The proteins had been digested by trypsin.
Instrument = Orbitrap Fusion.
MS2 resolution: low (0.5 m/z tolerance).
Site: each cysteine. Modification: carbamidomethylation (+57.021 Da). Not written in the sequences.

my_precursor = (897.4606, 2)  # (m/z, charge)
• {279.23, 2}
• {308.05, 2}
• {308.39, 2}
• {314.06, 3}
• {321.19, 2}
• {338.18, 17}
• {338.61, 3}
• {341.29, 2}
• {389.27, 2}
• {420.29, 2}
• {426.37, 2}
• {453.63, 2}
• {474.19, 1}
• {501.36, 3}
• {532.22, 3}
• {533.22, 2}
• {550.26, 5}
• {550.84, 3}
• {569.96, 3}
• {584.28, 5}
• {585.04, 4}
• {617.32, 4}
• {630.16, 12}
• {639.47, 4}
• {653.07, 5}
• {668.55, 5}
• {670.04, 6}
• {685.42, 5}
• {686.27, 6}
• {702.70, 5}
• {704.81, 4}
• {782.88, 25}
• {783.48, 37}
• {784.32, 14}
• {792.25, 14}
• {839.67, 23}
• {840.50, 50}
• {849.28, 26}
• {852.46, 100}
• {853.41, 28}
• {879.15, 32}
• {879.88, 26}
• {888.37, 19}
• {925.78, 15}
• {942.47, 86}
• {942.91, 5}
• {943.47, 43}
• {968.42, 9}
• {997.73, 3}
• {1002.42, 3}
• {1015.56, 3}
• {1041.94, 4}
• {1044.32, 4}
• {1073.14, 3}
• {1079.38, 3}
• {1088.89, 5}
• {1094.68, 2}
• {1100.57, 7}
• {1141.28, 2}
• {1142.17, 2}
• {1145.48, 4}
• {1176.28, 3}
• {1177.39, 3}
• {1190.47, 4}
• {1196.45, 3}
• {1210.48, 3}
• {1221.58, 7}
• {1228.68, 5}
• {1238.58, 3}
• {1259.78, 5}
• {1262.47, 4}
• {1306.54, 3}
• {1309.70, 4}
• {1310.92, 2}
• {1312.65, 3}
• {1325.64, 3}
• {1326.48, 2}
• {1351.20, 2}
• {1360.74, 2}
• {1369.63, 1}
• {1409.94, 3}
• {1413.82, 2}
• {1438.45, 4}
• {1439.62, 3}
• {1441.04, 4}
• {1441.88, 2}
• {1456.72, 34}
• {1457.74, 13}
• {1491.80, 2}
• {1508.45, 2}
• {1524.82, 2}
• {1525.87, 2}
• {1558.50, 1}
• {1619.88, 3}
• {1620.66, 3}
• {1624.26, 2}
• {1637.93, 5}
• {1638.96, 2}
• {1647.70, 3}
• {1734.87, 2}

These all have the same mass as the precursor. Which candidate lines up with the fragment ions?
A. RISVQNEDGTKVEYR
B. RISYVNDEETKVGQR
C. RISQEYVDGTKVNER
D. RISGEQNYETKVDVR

Candidate A: RISVQNEDGTKVEYR.

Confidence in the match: 99%
Labelled peaks:
  321.19 y(2)-NH3
  338.18 y(2)
  584.28 b(5)
  852.46 y(7)
  853.41 y(7) 13C
  888.37 precursor-H2O²⁺
  942.47 b(8)
  1100.57 b(10)
  1228.68 b(11)
  1309.70 b(12)-H2O
  1456.72 b(13)
  1457.74 b(13) 13C
  1524.82 y(13)
  1525.87 y(13) 13C
  1637.93 y(14)
  1638.96 y(14) 13C